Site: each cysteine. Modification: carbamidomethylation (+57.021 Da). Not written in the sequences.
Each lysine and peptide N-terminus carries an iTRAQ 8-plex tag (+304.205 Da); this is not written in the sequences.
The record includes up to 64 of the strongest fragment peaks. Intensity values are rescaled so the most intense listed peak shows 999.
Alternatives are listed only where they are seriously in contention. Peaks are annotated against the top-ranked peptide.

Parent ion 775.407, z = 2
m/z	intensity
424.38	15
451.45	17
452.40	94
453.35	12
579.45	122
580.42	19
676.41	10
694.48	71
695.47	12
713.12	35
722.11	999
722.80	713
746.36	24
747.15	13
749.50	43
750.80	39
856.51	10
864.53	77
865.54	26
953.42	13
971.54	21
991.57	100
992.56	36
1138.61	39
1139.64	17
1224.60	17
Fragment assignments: 451.45 y1, 579.45 y2, 694.48 y3, 856.51 b4, 971.54 b5, 580.42 y2 13C, 695.47 y3 13C
Best candidate: YCLDDQK
Estimated confidence: 0.90
Calculated monoisotopic mass: 1548.8068 Da | Protein match: MDM2 binding protein (Mtbp, A0A8I5Y8Y0) | Location: 682-688 | Order taken from the database: Y1-D4

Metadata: The sample derives from Rattus rattus. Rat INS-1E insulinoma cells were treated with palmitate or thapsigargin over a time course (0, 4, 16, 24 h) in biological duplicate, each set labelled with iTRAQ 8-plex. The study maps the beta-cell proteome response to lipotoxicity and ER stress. Recorded for this sample: material: INS-1E insulinoma cells; strain: INS-1E. Digestion of the proteins employed trypsin. Acquisition: CID on LTQ Orbitrap Velos. Fragment masses are of low resolution, good to about 0.5 m/z.